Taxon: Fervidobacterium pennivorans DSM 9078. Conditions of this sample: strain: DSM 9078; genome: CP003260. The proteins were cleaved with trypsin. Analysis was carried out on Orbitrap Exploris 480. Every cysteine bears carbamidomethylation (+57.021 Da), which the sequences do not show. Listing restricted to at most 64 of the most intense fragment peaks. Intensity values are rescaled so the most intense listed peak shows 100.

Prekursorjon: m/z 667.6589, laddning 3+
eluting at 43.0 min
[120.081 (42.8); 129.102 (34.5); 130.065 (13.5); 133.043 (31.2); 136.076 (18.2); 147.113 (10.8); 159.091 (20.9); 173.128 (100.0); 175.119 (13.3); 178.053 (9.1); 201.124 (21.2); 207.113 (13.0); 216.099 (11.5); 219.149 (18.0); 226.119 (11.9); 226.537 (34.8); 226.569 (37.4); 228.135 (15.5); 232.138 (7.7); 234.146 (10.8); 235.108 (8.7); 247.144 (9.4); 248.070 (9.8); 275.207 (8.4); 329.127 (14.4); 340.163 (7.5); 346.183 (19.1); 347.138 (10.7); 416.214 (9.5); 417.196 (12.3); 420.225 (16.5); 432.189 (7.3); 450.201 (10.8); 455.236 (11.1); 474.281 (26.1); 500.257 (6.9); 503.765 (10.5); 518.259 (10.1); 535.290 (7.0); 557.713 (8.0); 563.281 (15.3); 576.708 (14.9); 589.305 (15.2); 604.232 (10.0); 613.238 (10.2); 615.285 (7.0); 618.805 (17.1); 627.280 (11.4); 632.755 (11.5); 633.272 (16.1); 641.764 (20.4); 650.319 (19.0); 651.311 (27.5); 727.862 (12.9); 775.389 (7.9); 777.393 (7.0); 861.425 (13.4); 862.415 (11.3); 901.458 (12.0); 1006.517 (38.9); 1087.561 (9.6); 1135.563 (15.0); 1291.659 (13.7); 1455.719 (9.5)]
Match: SICSVYGVEPDDKEFKK
Certainty: confident
Close rivals: none
Elemental formula: C88H137N21O30S; Theoretical neutral mass: 1999.9561 Da; Precursor mass error: -0.6 ppm; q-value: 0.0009; Source protein: Asp23/Gls24 family envelope stress response protein (Ferpe_0333, H9UAD1); Location: 18-34; Species: Fervidobacterium pennivorans; Observed mass: 1999.955 Da; Order not shown by the fragments: S1-I2, C3-S4, G7-V8, D11-F15
Annotated peaks:
a2+	173.128
imm F	120.081
y8+	1006.517
y1-H2O+	129.102
imm C(cam)	133.043
b2+	201.124
imm Y	136.076
y9+	1135.563
CSV-H2O internal	329.127
y11+	1291.659
y12++	727.862
y7++	455.236
y1+	147.113
CSV internal	347.138
y8++	503.765
y2+	275.207
y13++	777.393